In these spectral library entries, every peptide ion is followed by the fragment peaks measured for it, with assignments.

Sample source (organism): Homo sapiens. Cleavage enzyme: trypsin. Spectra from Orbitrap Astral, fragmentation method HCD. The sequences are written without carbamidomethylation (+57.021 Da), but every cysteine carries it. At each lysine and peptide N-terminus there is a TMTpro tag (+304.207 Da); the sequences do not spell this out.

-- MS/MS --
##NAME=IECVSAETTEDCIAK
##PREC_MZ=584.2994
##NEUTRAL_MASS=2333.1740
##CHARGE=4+
522.357,100 = y2
451.320,62 = y1
707.372,42 = b3
547.341,36 = b2
616.363,27
418.299,27 = b1
806.440,17 = b4
438.233,11
893.475,11 = b5
635.440,10 = y3
473.752,9
1093.554,8 = b7
964.511,8 = b6
875.459,7 = b5-H2O
354.188,7
116.017,7
231.098,7 = ET internal
679.379,7 = a3
185.092,6 = TT-H2O internal
201.087,6 = AE internal
159.076,6 = SA internal
230.170,6
346.125,6 = TED internal
521.355,6
305.213,6 = intact tag
447.238,6 = y5-NH3++
203.103,6 = TT internal
778.444,6 = y4-NH3
308.683,6
639.322,6
274.174,5
261.681,5 = y2++
910.496,5 = y5
288.119,5 = SAE internal
630.314,5
213.086,5 = ET-H2O internal
390.303,5 = a1
403.723,4
706.390,4
621.321,4 = y8++
246.126,4
195.655,4
447.170,4 = TTED internal
276.065,4 = DC internal
329.128,4
795.469,4 = y4
388.288,3
547.279,3
597.805,3
358.219,3
472.206,3
454.192,3
405.109,3 = EDC internal
387.096,3 = EDC-H2O internal
314.133,3
389.166,3 = SAET internal
181.060,3
628.961,3
290.081,3 = EC internal
429.164,3
564.365,3
227.066,3 = ED-H2O internal
245.076,3 = ED internal
233.180,3
Match confidence: very high